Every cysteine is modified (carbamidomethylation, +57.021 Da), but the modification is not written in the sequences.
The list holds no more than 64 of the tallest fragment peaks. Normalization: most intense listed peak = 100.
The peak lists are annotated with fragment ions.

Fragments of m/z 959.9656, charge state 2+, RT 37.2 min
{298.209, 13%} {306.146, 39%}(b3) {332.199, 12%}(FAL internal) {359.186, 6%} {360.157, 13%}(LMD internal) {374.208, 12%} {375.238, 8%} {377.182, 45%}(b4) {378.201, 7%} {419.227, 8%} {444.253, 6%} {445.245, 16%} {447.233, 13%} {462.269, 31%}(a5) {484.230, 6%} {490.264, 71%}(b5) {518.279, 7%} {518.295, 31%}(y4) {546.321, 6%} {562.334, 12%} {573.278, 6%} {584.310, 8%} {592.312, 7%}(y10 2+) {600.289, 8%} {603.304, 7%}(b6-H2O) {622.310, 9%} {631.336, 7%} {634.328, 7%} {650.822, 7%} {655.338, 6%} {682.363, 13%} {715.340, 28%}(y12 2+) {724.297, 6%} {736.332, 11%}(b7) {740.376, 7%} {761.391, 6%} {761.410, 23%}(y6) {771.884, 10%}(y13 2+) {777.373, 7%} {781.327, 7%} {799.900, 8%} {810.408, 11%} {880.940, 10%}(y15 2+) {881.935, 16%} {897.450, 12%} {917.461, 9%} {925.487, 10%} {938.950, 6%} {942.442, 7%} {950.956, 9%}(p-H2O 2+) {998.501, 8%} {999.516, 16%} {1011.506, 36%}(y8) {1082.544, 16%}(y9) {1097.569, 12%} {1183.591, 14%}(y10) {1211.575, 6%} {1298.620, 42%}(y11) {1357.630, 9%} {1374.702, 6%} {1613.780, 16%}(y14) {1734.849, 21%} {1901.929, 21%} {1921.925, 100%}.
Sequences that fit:
- SAFALMDTASYKDIETR (99%)
Explained intensity: 48%
Protein match: Conserved hypothetical membrane protein (CCNA_01724, A0A0H3C8N5)
Residues: 135-151
Species: Caulobacter vibrioides
Precursor neutral mass: 1917.917 Da
Order taken from the database: S1-A2, S10-Y11, K12-D13, I14-R17
Likely also present: ALLYTEMVTSGAVVHGDR (2+, m/z 959.99): y6 at 682.363, y9 at 897.450, y10 at 998.501, y11 at 1097.569, y16 at 1734.849

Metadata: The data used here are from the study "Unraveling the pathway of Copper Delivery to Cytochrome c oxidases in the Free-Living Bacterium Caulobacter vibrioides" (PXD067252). Species of origin: Caulobacter vibrioides NA1000. Sample details: strain: NA1000; material: whole cells. Digest: trypsin. Instrument used: timsTOF Pro.